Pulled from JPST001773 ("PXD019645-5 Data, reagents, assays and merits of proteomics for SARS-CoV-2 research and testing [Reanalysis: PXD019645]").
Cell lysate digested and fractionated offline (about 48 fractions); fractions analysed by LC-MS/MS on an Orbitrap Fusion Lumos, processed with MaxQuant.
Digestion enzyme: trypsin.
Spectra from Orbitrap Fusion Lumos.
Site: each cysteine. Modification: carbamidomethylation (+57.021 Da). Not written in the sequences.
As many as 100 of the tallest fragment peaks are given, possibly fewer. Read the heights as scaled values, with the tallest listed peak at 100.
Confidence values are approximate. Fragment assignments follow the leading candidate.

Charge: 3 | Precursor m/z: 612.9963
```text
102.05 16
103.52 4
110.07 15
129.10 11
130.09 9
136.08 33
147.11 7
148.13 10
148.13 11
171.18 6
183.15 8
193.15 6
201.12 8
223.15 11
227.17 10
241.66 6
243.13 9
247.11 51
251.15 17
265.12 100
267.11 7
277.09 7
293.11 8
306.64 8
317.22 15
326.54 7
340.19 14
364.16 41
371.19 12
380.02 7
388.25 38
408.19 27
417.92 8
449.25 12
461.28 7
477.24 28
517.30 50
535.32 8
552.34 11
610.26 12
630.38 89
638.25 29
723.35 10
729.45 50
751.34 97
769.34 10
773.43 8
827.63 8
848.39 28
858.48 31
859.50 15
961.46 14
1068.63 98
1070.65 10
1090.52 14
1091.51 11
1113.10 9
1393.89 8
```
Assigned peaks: y1 at 147.11; y3 at 317.22; y4 at 388.25; y5 at 517.30; y6 at 630.38; y7 at 729.45; y8 at 858.48; y10 at 1068.63; b2 at 293.11; b6 at 769.34; y1-H2O at 129.10; y1-NH3 at 130.09; b5-H2O at 638.25; b6-H2O at 751.34; b7-H2O at 848.39; b9-H2O at 1090.52; a1 at 102.05; a2 at 265.12; HL-CO internal at 223.15; LE internal at 243.13; HL internal at 251.15; EH internal at 267.11; PLE internal at 340.19; PEH internal at 364.16; LEAG internal at 371.19; HLPL internal at 461.28; PEHL internal at 477.24; PLEVL internal at 552.34; imm(H) at 110.07; imm(Y) at 136.08
Interpretation: EYPEHLPLEVLEAGIK (0.99)
PTMs: none | Molecular formula: C85H133N19O26 | Error: +0.1 ppm | Explained intensity: 75% | Backbone bonds with an ion: 9 of 15 | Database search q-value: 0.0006 | Measured neutral mass: 1835.967 Da